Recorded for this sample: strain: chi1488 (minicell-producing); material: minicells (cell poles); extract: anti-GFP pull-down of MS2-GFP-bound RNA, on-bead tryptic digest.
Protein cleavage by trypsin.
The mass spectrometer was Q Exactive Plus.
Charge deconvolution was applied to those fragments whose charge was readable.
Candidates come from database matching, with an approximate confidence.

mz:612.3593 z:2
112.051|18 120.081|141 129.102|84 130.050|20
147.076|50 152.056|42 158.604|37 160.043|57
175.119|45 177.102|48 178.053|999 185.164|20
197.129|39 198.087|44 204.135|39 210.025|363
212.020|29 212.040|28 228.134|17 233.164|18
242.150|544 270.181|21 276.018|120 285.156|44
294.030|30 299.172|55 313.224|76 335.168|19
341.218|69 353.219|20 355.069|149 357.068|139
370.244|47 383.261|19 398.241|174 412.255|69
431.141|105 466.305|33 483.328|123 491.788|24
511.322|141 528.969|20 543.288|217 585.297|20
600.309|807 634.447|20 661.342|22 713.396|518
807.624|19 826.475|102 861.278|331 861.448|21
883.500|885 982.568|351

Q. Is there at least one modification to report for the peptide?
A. Nope.

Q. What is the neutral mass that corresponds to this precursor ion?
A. Neutral mass: 1222.704 Da; formula: (m/z − 1.00728) × 2.

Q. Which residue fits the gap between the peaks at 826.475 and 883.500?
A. The separation is 57.025, consistent with glycine (G) at residue mass 57.021.

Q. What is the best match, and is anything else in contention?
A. GAIVGIIGPNGAGK [confident]

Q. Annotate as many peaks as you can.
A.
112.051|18[unknown] 120.081|141[unknown] 129.102|84[y1-H2O] 130.050|20[unknown]
147.076|50[unknown] 152.056|42[unknown] 158.604|37[unknown] 160.043|57[unknown]
175.119|45[unknown] 177.102|48[unknown] 178.053|999[unknown] 185.164|20[unknown]
197.129|39[unknown] 198.087|44[unknown] 204.135|39[y2] 210.025|363[unknown]
212.020|29[unknown] 212.040|28[unknown] 228.134|17[unknown] 233.164|18[unknown]
242.150|544[b3] 270.181|21[int(IVG)] 276.018|120[unknown] 285.156|44[unknown]
294.030|30[unknown] 299.172|55[unknown] 313.224|76[a4] 335.168|19[unknown]
341.218|69[b4] 353.219|20[unknown] 355.069|149[unknown] 357.068|139[unknown]
370.244|47[a5] 383.261|19[unknown] 398.241|174[b5] 412.255|69[unknown]
431.141|105[unknown] 466.305|33[unknown] 483.328|123[a6] 491.788|24[y11^2]
511.322|141[b6] 528.969|20[unknown] 543.288|217[y6] 585.297|20[unknown]
600.309|807[y7] 634.447|20[unknown] 661.342|22[unknown] 713.396|518[y8]
807.624|19[unknown] 826.475|102[y9] 861.278|331[unknown] 861.448|21[unknown]
883.500|885[y10] 982.568|351[y11]

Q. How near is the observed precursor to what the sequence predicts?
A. Taking 612.3590 as the calculated m/z, the error equals +0.6 ppm.

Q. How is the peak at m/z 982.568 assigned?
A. At m/z 982.568 the ion is y11, which denotes the last 11 residues (VGIIGPNGAGK), charge 1+.

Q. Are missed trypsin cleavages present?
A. No missed cleavages.